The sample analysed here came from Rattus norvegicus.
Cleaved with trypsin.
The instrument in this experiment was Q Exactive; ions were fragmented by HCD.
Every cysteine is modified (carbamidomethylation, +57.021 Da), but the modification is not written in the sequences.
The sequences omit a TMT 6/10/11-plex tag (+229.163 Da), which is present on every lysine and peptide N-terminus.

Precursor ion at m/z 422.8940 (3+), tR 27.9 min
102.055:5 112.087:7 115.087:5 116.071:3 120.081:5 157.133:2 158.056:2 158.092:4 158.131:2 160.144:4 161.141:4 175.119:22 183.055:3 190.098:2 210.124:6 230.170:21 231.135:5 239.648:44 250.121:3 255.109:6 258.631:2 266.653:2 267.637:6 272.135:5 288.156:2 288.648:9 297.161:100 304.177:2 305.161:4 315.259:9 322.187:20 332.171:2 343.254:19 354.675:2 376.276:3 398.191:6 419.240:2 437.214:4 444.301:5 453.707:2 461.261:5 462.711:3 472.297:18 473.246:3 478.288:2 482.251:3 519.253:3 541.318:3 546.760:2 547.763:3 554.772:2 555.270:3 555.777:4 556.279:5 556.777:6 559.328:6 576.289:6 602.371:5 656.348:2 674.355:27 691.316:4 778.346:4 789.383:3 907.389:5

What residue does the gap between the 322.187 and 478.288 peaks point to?
A residue mass of 156.101, that of arginine (R), matches the observed gap of 156.101.

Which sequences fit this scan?
LESDDRFR
Conf.: 99%

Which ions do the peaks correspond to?
297.16 -> y4^2 | 239.65 -> y3^2 | 674.36 -> b4 | 175.12 -> y1 | 230.17 -> whole tag | 322.19 -> y2 | 343.25 -> b1 | 472.30 -> b2 | 288.65 -> y4-17^2 | 315.26 -> a1 | 112.09 -> R-17 immonium | 576.29 -> y4-17 | 559.33 -> b3 | 398.19 -> y6^2 | 461.26 -> y3-17 | 102.06 -> E immonium | 231.14 -> y3-17^2 | 120.08 -> F immonium | 272.14 -> internal DR | 907.39 -> y7-17 | 444.30 -> a2 | 158.09 -> y1-17 | 778.35 -> y6-17 | 305.16 -> y2-17 | 691.32 -> y5-17 | 473.25 -> b6^2 | 789.38 -> b5 | 541.32 -> b3-18 | 462.71 -> y7^2 | 453.71 -> y7-18^2 | 478.29 -> y3 | 288.16 -> y4-18^2 | 656.35 -> b4-18 | 304.18 -> y2-18 | 354.68 -> y5^2